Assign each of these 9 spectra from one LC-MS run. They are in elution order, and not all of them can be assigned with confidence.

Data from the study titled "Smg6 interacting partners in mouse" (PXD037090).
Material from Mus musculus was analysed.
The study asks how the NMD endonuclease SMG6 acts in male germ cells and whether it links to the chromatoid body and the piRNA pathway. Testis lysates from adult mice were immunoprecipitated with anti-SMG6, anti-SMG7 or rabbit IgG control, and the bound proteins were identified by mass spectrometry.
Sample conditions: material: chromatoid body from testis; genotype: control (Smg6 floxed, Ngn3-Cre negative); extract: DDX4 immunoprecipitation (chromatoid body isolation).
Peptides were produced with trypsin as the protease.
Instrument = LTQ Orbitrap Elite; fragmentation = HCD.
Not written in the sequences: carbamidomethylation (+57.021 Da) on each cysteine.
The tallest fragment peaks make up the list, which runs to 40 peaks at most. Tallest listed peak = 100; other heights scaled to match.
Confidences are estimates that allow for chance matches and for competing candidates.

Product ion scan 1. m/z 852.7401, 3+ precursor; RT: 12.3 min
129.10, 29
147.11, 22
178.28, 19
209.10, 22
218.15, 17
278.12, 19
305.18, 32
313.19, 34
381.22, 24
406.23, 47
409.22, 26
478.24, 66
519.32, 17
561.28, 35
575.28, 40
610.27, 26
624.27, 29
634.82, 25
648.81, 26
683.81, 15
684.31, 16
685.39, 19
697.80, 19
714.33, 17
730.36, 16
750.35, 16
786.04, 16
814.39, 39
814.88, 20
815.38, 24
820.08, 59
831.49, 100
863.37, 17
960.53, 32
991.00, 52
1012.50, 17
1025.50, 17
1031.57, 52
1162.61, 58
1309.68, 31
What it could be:
1. LSAHS(ph)PGHVSGHFMAEPSKITSAK [0.98]
Modified residues: phosphorylation on S5; Backbone bonds with an ion: 12 of 23; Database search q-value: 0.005; Taxon: Mus musculus; Neutral mass: 2555.198 Da; Order not fixed by the main ion series: L1-H4, P6-H12, P17-K19
Assignments: y8 831.49 | b5-H3PO4 478.24 | p-H3PO4+++ 820.08 | y11 1162.61 | y10 1031.57 | y19++ 991.00 | y4 406.23 | b12-H3PO4++ 575.28 | PSK internal 313.19 | y3 305.18 | y9 960.53 | y12 1309.68 | y1-H2O 129.10 | b12++ 624.27 | b4 409.22 | b13-H3PO4++ 648.81 | a4 381.22 | y1 147.11 | AH internal 209.10 | b13++ 697.80 | b11-H3PO4 1012.50 | b16++ 863.37 | y20-H3PO4++ 1025.50 | y2 218.15 | b14-H3PO4++ 714.33 | y5 519.32

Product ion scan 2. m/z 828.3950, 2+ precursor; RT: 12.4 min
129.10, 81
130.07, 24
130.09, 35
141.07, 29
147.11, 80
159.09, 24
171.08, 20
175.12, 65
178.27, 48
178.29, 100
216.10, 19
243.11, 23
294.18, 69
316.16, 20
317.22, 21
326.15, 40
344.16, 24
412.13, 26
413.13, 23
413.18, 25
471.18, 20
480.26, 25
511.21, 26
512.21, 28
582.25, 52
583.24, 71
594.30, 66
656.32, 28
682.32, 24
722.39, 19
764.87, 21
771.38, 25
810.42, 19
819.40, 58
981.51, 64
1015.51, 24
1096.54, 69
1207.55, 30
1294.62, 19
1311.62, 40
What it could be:
1. GGAGTSQDGTTKNWFK with an M+1 precursor [0.99]
Modified residues: none; Backbone bonds with an ion: 9 of 15; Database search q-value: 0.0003; Taxon: Mus musculus; Neutral mass: 1654.775 Da (M+1 peak); Order not fixed by the main ion series: G1-G4, S6-Q7, G9-T11
Assignments: y1-H2O 129.10 | y1 147.11 | y2 294.18 | y9 1096.54 | y4 594.30 | y8 981.51 | b5-H2O 326.15 | y11 1311.62 | y1-NH3 130.09 | y11++ 656.32 | y3 480.26 | b5 344.16 | Imm-W 159.09 | b4 243.11 | a5 316.16 | y11-NH3 1294.62 | y5 722.39 | SQ internal 216.10

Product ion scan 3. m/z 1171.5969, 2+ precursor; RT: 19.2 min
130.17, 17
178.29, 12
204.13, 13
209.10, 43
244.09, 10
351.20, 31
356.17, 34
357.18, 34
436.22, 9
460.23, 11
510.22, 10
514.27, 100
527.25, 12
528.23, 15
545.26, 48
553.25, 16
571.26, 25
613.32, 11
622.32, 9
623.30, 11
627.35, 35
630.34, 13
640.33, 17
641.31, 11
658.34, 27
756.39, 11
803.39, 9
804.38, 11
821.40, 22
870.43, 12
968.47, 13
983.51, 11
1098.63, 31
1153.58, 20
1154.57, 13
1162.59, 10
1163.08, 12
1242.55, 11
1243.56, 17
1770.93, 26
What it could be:
1. AHFSQPISNMEPPKQVLSMAK with an M+2 precursor [0.80]
2. AHFSQPISN(deam)MEPPKQVLSMAK with an M+1 precursor [0.10]
Taxon: Mus musculus; Neutral mass: 2341.179 Da (M+2 peak)
Assignments (first sequence): b2 209.10 | b3 356.17 | y10 1098.63 | b5 571.26 | b11 isotope 1243.56 | b5-H2O 553.25 | b11 1242.55 | y4 436.22

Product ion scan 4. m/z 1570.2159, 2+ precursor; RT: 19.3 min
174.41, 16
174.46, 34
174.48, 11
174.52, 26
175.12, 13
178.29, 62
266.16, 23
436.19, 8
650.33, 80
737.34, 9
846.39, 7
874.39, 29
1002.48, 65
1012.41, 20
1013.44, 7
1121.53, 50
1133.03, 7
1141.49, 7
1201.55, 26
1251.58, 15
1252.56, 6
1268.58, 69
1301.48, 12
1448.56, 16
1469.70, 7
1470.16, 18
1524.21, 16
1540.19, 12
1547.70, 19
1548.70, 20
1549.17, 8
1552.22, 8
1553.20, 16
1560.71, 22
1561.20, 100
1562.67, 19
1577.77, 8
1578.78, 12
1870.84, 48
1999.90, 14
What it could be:
1. TVYCNVHKHEPLVLFCESCDTLTCR with an M+1 precursor [0.99]
Modified residues: only the fixed ones; Backbone bonds with an ion: 12 of 24; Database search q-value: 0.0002; Taxon: Mus musculus; Neutral mass: 3138.417 Da (M+1 peak); Order not fixed by the main ion series: T1-V6, P11-V13, C16-E17, S18-D20, T21-L22, T23-C24
Assignments: p-NH3++ 1561.20 | y5 650.33 | b10 1268.58 | b8 1002.48 | b9-H2O 1121.53 | y15 1870.84 | b7 874.39 | y19++ 1201.55 | HK internal 266.16 | p-H2O++ 1560.71 | y8 1012.41 | y11 1448.56 | b10-NH3 1251.58 | y16 1999.90 | y1 175.12 | y10 1301.48 | b13 isotope 1578.78 | b6 737.34 | y3 436.19 | b13 1577.77 | y18++ 1133.03 | a7 846.39

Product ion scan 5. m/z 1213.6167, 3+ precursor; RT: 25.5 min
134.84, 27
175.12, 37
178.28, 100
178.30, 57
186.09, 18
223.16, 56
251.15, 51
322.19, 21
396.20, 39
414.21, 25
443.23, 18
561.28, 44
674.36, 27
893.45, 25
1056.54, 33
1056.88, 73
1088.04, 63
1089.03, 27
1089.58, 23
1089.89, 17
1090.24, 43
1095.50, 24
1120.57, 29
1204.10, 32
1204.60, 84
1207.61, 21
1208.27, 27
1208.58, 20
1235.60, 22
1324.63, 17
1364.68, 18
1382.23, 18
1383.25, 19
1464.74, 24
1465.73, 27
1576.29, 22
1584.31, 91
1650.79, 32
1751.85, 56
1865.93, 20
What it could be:
1. GSLRTSLGSGFGSPSVTDSRPLNPSAYSSSTLPAQR with an M+1 precursor [0.35]
Neutral mass: 3637.828 Da (M+1 peak)
Assignments: y1 175.12 | b12 1120.57 | b13 1207.61 | y13 1364.68

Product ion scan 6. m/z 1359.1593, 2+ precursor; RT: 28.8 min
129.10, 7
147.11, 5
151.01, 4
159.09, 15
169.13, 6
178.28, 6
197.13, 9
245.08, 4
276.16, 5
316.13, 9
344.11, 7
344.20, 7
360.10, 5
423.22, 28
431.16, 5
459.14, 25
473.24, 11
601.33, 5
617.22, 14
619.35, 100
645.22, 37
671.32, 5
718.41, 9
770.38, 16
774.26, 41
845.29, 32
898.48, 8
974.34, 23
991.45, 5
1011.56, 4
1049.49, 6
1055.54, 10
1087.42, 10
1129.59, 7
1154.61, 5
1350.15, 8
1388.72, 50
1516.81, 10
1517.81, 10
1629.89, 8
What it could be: unassigned
Neutral mass: 2716.304 Da

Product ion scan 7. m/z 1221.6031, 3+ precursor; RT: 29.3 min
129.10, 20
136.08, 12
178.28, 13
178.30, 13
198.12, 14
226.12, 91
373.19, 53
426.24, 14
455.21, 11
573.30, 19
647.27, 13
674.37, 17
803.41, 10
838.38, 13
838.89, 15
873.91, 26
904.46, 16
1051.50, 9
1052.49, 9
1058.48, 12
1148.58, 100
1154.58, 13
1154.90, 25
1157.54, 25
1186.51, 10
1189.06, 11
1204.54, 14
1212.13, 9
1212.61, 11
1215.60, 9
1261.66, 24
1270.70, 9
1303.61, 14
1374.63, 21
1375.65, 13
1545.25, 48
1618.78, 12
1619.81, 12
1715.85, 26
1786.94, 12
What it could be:
1. LSPQFPSEEDSFHKFVAPEEVLPFTEGDILEK with an M+1 precursor [0.90]
Modified residues: none; Backbone bonds with an ion: 8 of 31; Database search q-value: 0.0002; Taxon: Mus musculus; Neutral mass: 3661.787 Da (M+1 peak); Order not fixed by the main ion series: L1-Q4, P6-A17, P18-V21, P23-F24, G27-K32
Assignments: y10 1148.58 | PQF internal 373.19 | y27++ 1545.25 | y15 1715.85 | y11 1261.66 | y1-H2O 129.10 | b5 573.30 | y6 674.37 | y8 904.46 | b4 426.24 | y28++ 1618.78 | PEEV internal 455.21 | y7 803.41 | p-NH3+++ 1215.60

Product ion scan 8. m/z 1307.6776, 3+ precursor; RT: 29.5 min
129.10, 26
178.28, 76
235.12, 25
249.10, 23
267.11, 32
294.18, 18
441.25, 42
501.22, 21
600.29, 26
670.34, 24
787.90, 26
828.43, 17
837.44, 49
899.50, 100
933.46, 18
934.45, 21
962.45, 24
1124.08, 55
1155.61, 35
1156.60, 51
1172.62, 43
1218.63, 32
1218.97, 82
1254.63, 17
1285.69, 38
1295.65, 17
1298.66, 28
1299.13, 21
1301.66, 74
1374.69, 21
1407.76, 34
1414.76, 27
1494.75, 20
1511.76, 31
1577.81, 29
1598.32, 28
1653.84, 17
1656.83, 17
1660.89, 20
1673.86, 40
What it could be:
1. EHPHVSFVKLEAEAVPEVSEKYEISSVPTFLFFK with an M+1 precursor [0.90]
Modified residues: none; Backbone bonds with an ion: 12 of 33; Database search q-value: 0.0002; Taxon: Mus musculus; Neutral mass: 3920.011 Da (M+1 peak); Order not fixed by the main ion series: E1-H2, P3-H4, S6-V8, K9-A14, P16-K21, E23-I24, S25-V27, P28-L31, F33-K34
Assignments: y7 899.50 | y32+++ isotope 1218.97 | p-NH3+++ 1301.66 | y19++ 1124.08 | y10-NH3 isotope 1156.60 | b15++ 837.44 | y10 1172.62 | y3 441.25 | b15 1673.86 | y10-NH3 1155.61 | y32+++ 1218.63 | b2 267.11 | y13 1577.81 | y12 1414.76 | b5 600.29 | y1-H2O 129.10 | b14++ 787.90 | HP internal 235.12 | PEVSEK internal 670.34 | b2-H2O 249.10 | b8 isotope 934.45 | b4 501.22 | y29++ 1660.89 | b8 933.46 | y2 294.18 | b15-NH3 1656.83 | b15-H2O++ 828.43

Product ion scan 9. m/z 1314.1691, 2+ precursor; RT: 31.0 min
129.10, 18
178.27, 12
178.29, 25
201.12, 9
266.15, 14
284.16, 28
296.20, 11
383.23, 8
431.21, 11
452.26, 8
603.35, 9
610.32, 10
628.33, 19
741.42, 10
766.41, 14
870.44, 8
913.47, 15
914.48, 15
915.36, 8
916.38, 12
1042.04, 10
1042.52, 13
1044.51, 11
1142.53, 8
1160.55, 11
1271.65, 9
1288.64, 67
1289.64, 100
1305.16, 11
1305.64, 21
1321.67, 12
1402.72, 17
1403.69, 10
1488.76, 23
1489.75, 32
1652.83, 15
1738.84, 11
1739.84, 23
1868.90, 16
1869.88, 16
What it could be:
1. LSTVSGTLESYSLPFMFYNDVKK with an M+1 precursor [0.90]
Modified residues: none; Backbone bonds with an ion: 8 of 22; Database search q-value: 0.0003; Taxon: Mus musculus; Neutral mass: 2626.324 Da (M+1 peak); Order not fixed by the main ion series: L1-S2, T3-E9, S10-Y11, S12-L13, P14-F15, N19-K23
Assignments: y10 isotope 1289.64 | y10 1288.64 | y12 isotope 1489.75 | b3-H2O 284.16 | y14 isotope 1739.84 | y12 1488.76 | b7-H2O 628.33 | y1-H2O 129.10 | y7 913.47 | y6 766.41 | y14 1738.84 | p-NH3++ 1305.16 | TLES internal 431.21 | y8 1044.51 | b8-H2O 741.42 | y5 603.35 | b2 201.12 | b9-H2O 870.44 | b4-H2O 383.23